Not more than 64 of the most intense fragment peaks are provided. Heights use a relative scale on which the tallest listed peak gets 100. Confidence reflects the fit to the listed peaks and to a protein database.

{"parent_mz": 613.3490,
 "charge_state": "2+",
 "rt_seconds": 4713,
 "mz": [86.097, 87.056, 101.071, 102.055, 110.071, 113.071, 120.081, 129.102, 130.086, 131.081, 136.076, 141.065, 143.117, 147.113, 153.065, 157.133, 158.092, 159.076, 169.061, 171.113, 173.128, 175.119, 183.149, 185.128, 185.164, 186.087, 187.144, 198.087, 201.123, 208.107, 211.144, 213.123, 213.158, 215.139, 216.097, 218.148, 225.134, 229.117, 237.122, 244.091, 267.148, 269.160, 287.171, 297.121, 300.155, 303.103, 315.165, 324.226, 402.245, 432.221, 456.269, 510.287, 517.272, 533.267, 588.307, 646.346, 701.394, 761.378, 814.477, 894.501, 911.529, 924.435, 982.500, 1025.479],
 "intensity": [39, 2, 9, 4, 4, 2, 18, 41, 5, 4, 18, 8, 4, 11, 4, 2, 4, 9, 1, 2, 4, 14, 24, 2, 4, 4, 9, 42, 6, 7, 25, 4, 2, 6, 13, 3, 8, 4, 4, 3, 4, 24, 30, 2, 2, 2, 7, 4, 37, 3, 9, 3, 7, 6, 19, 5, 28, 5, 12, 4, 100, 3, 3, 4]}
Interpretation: GTGVPLIADGGLR (near certain, 99%)
Calculated monoisotopic mass: 1224.6826 Da
Error: +0.7 ppm
Backbone bonds with an ion: 9 of 12
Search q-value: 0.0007
Order not shown by the fragments: G1-T2, G10-L12
Peak identities:
mz,ion
175.119,y1
402.245,y4
517.272,y5
588.307,y6
701.394,y7
814.477,y8
911.529,y9
456.269,y9^2
159.076,b2
216.097,b3
315.165,b4
158.092,y1-17
894.501,y9-17
141.065,b2-18
198.087,b3-18
131.081,a2
287.171,a4
143.117,internal GL-28
157.133,internal IA-28
171.113,internal GL
183.149,internal PL-28
185.128,internal IA
211.144,internal PL
244.091,internal ADG
300.155,internal IAD
324.226,internal PLI
510.287,internal PLIAD
86.097,imm L/I

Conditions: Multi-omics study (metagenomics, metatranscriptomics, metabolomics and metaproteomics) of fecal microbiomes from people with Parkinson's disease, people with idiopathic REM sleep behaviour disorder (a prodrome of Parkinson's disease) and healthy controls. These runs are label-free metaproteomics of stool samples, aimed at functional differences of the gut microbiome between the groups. Recorded for this sample: organism: human gut metagenome; material: feces. Digestion was done with trypsin. The experiment used Q Exactive HF as its mass spectrometer.